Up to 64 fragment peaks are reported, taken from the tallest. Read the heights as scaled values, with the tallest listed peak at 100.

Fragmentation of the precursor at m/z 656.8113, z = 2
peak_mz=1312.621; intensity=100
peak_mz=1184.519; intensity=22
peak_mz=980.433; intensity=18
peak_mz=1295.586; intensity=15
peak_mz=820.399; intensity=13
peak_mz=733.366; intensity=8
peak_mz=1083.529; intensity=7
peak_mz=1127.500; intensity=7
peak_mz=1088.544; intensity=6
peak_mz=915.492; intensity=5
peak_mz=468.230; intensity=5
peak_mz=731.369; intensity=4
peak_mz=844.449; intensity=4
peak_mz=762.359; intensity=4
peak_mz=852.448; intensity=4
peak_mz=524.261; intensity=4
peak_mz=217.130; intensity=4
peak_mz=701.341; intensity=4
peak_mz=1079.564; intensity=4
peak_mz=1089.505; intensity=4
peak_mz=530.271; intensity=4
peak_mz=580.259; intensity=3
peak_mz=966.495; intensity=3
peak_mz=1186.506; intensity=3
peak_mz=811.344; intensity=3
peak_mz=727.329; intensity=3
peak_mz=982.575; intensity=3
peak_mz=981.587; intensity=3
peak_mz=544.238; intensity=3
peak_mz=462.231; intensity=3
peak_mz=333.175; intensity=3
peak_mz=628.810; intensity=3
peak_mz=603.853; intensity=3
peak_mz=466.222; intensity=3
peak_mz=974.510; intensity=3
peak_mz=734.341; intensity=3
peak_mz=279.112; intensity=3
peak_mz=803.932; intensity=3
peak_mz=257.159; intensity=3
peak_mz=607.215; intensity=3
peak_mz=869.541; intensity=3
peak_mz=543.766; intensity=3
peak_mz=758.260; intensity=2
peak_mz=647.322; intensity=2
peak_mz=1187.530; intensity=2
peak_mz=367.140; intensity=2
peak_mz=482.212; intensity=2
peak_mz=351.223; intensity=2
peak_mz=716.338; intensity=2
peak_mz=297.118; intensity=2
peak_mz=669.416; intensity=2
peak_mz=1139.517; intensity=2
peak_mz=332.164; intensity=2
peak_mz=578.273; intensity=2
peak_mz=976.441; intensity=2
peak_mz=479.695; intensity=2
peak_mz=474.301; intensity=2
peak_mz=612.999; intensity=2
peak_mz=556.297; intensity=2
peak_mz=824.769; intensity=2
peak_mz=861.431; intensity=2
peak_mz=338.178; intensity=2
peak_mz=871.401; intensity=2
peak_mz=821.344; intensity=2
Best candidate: KGFC[Carbamidomethyl]SFTFYR 99%
Modifications: carbamidomethylation on C4
Elemental formula: C62H85N15O15S
Precursor mass error: +0.8 ppm
Intensity explained: 53%
Bonds covered: 7 of 9
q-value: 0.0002
Source protein: KUNITZ5 (Spint5, Q32ZM2)
Position in protein: 55-64
Measured neutral mass: 1311.608 Da
Identified fragments: 338.18 [y2], 468.23 [y3-17], 482.21 [y7-17^2+], 580.26 [b5], 716.34 [y5-17], 727.33 [b6], 733.37 [y5], 811.34 [b7-17], 820.40 [y6], 980.43 [y7], 1127.50 [y8], 1184.52 [y9], 1312.62 [precursor]

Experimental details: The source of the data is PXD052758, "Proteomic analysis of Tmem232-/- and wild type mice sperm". Species sampled: Mus musculus. Recorded for this sample: material: sperm from caudal epididymis; time: 8 weeks old; multiplexed genotypes: Tmem232 knockout and wild type. Digested with trypsin. Instrument of acquisition: timsTOF Pro. Peaks come from MaxQuant's processed lists, in which most multiply charged fragments are given as 1+.